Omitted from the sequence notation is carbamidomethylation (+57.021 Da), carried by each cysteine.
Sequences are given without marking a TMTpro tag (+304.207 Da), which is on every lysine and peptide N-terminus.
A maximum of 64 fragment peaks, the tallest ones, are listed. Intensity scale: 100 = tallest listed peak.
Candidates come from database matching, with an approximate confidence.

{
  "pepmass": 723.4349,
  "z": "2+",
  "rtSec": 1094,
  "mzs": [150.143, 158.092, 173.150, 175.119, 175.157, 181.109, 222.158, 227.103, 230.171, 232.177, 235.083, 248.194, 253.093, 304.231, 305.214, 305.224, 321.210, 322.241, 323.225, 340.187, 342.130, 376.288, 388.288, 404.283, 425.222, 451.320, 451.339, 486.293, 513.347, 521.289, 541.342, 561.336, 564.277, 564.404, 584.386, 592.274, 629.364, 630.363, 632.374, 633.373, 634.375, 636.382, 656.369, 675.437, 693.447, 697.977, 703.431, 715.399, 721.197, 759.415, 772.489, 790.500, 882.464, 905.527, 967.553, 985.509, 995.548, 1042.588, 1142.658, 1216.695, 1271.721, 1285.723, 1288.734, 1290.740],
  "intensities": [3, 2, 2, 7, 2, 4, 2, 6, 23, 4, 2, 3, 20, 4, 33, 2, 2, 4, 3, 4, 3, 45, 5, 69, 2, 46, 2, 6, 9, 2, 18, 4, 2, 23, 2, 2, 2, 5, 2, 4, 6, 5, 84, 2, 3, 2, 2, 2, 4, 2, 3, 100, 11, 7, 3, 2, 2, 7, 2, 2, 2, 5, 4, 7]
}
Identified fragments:
| m/z | ion |
|---|---|
| 227.103 | PE internal |
| 253.093 | HD internal |
| 305.214 | whole tag |
| 340.187 | PEI internal |
| 342.130 | DPE internal |
| 376.288 | a1 |
| 404.283 | b1 |
| 451.320 | y1 |
| 513.347 | a2 |
| 541.342 | b2 |
| 564.404 | y2 |
| 656.369 | b3 |
| 675.437 | y3-18 |
| 693.447 | y3 |
| 772.489 | y4-18 |
| 790.500 | y4 |
| 882.464 | b5 |
| 905.527 | y5 |
| 967.553 | a6 |
| 995.548 | b6 |
| 1042.588 | y6 |
What it could be:
#1 VHDPEIK, 0.99
PTMs: only the fixed ones | Theoretical neutral mass: 1444.8535 Da | Precursor error: +1.2 ppm | Intensity explained: 76% | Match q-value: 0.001 | Residues the ladder does not order: none

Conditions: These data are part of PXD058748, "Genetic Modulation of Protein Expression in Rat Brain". The biological source of the sample is Rattus norvegicus. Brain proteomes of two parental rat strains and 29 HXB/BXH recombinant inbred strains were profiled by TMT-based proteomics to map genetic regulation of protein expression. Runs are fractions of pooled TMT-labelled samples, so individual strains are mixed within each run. Sample details: material: whole brain. The protease here was trypsin. Recorded with HCD fragmentation (instrument: Orbitrap Fusion).